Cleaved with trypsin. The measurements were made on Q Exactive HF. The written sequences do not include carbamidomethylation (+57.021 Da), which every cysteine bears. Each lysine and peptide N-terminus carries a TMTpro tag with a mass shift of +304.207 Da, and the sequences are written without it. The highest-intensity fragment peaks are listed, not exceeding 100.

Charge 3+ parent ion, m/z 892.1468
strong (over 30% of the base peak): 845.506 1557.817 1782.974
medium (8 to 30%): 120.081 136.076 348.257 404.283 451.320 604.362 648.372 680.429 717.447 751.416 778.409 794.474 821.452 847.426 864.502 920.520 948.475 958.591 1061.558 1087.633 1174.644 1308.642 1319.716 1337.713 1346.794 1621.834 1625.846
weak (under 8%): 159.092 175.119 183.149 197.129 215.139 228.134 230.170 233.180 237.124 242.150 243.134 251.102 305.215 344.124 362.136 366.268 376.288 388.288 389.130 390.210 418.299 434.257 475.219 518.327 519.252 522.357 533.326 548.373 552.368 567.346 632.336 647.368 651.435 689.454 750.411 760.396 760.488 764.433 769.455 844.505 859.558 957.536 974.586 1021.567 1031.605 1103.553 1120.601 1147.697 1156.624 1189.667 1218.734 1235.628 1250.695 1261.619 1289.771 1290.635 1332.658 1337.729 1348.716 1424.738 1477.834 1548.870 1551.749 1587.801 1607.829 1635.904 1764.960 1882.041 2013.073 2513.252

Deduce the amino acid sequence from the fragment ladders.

Precursor neutral mass is 2673.419 Da (m/z 892.1468, charge state 3+).

y series, C-terminal residue first, counted from water plus a proton (19.018):
y1 175.119: +156.101 = R
y3 390.210: +215.091 = maybe N + T, or Q + S; order not shown
y4 519.252: +129.042 = E
y5 632.336: +113.084 = L/I
y6 760.396: +128.060 = Q
y7 847.426: +87.030 = S
y8 948.475: +101.049 = T
y9 1061.558: +113.083 = L/I
y10 1174.644: +113.086 = L/I
y11 1337.713: +163.069 = Y
y12 1424.738: +87.025 = S
y13 1587.801: +163.063 = Y
Final y -> MH+: 1086.62 = an unassigned stretch

b series, N-terminal end first, starting from the mass of a proton (1.007):
b1 418.299: +417.292 = L/I with the terminal +304.21
b2 533.326: +115.027 = D
b3 604.362: +71.036 = A
b4 717.447: +113.085 = L/I
b5 845.506: +128.059 = Q
b6 958.591: +113.085 = L/I
b7 1087.633: +129.042 = E
b8 1250.695: +163.062 = Y
b9 1337.729: +87.034 = S

These singly charged ions give only part of the sequence: LDALQLEYSYLLTSQLE[gap 215.091]R. Mass does not tell L from I, so L stands for either.

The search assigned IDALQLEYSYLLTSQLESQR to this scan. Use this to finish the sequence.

Gap 215.091 -> SQ (215.091)
The peptide's calculated mass is 2673.419 Da.

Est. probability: 99%
Fragment ions: 136.076 = imm. Y, 175.119 = y1, 305.215 = cleaved tag, 390.210 = y3, 418.299 = b1, 519.252 = y4, 533.326 = b2, 604.362 = b3, 632.336 = y5, 689.454 = a4, 717.447 = b4, 760.396 = y6, 845.506 = b5, 847.426 = y7, 948.475 = y8, 958.591 = b6, 1061.558 = y9, 1087.633 = b7, 1156.624 = y10-H2O, 1174.644 = y10, 1250.695 = b8, 1319.716 = b9-H2O, 1337.713 = y11, 1337.729 = b9, 1424.738 = y12, 1587.801 = y13